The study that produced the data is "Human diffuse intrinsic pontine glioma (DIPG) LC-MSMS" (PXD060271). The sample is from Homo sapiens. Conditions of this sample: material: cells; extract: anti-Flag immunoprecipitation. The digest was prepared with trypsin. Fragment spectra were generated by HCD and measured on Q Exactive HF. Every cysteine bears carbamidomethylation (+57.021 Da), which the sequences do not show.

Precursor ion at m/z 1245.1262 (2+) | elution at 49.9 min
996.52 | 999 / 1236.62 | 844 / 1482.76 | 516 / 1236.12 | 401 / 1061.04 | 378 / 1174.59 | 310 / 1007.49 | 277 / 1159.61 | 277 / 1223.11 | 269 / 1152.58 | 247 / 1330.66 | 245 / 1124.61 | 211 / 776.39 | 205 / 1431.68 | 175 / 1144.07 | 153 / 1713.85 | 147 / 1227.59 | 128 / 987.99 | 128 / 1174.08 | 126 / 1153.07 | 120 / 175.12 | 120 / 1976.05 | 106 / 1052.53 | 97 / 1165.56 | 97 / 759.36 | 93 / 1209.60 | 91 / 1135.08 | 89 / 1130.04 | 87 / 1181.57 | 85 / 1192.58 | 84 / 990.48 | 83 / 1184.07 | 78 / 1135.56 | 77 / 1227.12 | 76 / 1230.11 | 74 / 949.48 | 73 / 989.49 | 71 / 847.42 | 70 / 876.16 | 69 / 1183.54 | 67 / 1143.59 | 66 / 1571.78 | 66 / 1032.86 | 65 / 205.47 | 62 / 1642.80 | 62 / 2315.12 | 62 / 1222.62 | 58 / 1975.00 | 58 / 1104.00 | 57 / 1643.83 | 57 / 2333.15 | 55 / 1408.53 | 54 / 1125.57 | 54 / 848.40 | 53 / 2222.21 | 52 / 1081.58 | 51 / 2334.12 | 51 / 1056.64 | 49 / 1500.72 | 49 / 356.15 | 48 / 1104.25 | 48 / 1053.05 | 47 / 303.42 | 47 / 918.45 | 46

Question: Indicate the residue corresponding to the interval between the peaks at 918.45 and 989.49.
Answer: The gap comes to 71.04. The residue that fits is alanine (A), residue mass 71.04.

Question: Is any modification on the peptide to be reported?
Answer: No.

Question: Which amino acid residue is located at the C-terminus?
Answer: Arginine (R).

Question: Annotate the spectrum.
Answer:
y20²⁺	996.52
precursor-NH3²⁺	1236.62
y16	1482.76
precursor-H2O²⁺	1236.12
y21²⁺	1061.04
y23²⁺+i	1174.59
b9	1007.49
y13	1159.61
b12	1330.66
y8	776.39
b17	1713.85
y20-NH3²⁺	987.99
y23²⁺	1174.08
y1	175.12
y21-NH3²⁺	1052.53
y23-NH3²⁺	1165.56
y8-NH3	759.36
y24²⁺	1209.60
b9-NH3	990.48
y11	989.49
y9	847.42
b15	1571.78
b16	1642.80
b24	2315.12
y20-NH3	1975.00
y22²⁺	1125.57
b14	1500.72
int PEE	356.15
y10	918.45

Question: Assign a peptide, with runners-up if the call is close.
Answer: AAPEEPQQRPPEAVAAAPAGTTSSR [99%]

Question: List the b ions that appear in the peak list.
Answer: b9, b12, b14, b15, b16, b17 and b24.

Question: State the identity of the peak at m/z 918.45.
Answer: The signal at m/z 918.45 is annotated y10: the last 10 residues (AAPAGTTSSR), charge 1+.

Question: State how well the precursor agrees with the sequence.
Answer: Taking 1245.1226 as the calculated m/z, the error equals +2.9 ppm.